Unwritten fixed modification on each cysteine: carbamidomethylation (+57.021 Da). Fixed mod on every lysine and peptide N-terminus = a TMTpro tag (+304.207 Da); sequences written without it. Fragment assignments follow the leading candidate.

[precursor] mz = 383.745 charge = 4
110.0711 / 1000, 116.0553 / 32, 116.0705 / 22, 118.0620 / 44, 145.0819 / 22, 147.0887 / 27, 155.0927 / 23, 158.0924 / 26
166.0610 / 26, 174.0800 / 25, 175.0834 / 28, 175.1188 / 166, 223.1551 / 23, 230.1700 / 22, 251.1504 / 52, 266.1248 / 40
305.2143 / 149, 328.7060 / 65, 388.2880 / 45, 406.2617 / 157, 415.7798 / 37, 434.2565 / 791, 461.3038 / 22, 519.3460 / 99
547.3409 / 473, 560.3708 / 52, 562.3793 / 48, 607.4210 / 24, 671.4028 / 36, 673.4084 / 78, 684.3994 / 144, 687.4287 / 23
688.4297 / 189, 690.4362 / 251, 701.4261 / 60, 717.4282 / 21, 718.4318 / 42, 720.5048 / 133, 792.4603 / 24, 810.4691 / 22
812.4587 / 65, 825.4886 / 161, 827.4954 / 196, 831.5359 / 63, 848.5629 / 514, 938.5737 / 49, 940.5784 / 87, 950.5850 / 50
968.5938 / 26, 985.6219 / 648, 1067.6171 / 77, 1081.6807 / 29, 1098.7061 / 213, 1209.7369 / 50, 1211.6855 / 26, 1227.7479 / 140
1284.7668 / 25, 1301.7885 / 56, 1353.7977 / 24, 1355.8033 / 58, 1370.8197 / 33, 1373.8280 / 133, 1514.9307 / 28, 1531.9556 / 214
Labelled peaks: y1 +R at 175.1188, y2 +K at 607.4210, y3 +L at 720.5048, y4 +Q at 848.5629, y5 +H at 985.6219, y6 +L at 1098.7061, b1 +E at 434.2565, b2 +L at 547.3409, b3 +H at 684.3994, b4 +Q at 812.4587, y1-17 at 158.0924, y4-17 at 831.5359, y5-17 at 968.5938, y6-17 at 1081.6807, a1 at 406.2617, a2 at 519.3460, precursor at 1531.9556, int LH-28 at 223.1551, int LH at 251.1504, int HQ at 266.1248, H immonium at 110.0711, intact tag at 305.2143
Likeliest peptide: ELHQLKR 99%
Elemental formula: C56[13C]14H120N16[15N]4O17 | Share of listed intensity explained: 67% | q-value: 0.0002 | Residues whose order the peaks leave open: none

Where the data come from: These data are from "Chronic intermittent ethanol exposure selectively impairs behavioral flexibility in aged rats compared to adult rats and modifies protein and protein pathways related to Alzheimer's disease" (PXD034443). Sample: Rattus norvegicus. The sample: material: hippocampus; time: aged (70 weeks old at start); tmt mix: ethanol gavage and water gavage rats; fraction: 10. Proteins were digested with trypsin. The instrument in this experiment was Q Exactive HF.